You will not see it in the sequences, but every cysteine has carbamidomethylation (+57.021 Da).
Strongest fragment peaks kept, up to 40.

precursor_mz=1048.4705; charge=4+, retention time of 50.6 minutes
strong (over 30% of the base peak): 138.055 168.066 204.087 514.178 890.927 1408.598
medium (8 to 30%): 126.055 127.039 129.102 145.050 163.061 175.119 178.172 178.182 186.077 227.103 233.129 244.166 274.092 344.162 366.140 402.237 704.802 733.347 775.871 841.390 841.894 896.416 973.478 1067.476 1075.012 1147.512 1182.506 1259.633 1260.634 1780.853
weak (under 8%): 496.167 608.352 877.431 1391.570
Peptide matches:
1) KPGYIHGGAASTTHGDMVPEDGDPYTQPEDGNYENESVR, probability 0.90
Formula: C177H260N50O67S; Precursor error: +7.9 ppm; Share of listed intensity explained: 37%; Bond coverage: 10 of 38; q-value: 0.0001; Order not shown by the fragments: K1-D16, P19-D23, P24-Q27, P28-E29, G31-N32, E34-V38
Peak identities:
175.119: y1+
514.178: internal PEDGD
704.802: y12++
733.347: y6+
775.871: b16++
841.390: b17++
841.894: b17++ isotope
890.927: b18++
896.416: y7+
1067.476: y9+
1147.512: b23++
1182.506: y10+
1391.570: y12-NH3+
1408.598: y12+
1780.853: b18+

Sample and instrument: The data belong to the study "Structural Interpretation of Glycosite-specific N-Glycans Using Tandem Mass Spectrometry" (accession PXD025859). Sample details: organism: Mus musculus; material: brain; treatment: hexosaminidase. The digestion used trypsin. The spectra come from Orbitrap Fusion Lumos, and fragmentation was by HCD.